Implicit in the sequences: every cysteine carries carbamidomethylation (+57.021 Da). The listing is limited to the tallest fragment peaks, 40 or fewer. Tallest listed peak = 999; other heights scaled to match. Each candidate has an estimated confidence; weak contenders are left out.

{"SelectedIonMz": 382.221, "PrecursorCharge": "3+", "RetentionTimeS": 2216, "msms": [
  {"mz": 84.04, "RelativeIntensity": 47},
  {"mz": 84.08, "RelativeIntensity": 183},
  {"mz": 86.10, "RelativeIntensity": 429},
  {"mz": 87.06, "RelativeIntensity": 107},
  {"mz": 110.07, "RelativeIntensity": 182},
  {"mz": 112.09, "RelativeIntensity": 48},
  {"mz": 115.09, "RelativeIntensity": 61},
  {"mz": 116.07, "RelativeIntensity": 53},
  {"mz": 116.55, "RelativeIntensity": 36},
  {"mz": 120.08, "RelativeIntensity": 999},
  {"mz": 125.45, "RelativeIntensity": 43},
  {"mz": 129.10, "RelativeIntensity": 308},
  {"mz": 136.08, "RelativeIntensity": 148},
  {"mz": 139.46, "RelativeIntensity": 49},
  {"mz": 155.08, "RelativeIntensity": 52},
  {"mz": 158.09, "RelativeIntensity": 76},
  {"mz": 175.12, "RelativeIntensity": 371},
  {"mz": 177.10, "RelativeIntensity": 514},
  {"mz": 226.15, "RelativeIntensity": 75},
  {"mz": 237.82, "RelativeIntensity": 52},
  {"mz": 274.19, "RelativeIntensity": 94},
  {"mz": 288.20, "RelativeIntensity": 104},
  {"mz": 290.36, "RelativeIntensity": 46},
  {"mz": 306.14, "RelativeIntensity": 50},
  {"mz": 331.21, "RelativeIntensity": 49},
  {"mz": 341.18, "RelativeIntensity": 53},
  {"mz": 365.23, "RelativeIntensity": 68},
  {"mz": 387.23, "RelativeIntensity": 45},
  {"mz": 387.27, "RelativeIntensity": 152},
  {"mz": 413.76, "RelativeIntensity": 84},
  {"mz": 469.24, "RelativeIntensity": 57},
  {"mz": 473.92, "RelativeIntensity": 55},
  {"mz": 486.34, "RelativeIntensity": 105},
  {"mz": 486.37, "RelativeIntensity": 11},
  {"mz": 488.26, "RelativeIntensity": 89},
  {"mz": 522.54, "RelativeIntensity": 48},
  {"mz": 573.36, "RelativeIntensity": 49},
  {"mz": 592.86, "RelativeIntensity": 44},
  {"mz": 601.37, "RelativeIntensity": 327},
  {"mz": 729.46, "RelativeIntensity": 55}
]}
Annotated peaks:
mz,ion
175.12,y1 +R
274.19,y2 +V
387.27,y3 +L
486.34,y4 +V
601.37,y5 +D
729.46,y6 +K
365.23,y6^2
413.76,y7^2 +P
158.09,y1-NH3
177.10,a2
226.15,int(PK)
341.18,int(PKD)
84.08,imm K-NH3
86.10,imm L/I
87.06,imm N
112.09,imm R-NH3
120.08,imm F
Match: GFNPKDVLVR [confident]
PTMs: none | Chemical formula: C52H85N15O14 | Bond coverage: 7 of 9 | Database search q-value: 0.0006

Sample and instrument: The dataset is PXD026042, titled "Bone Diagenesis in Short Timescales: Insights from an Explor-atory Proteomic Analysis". Sample origin: Rattus rattus. Experimental condition: material: limb bone; extract: acid-insoluble guanidine hydrochloride extract. Enzymatic digestion was performed using trypsin. Recorded on Q Exactive HF.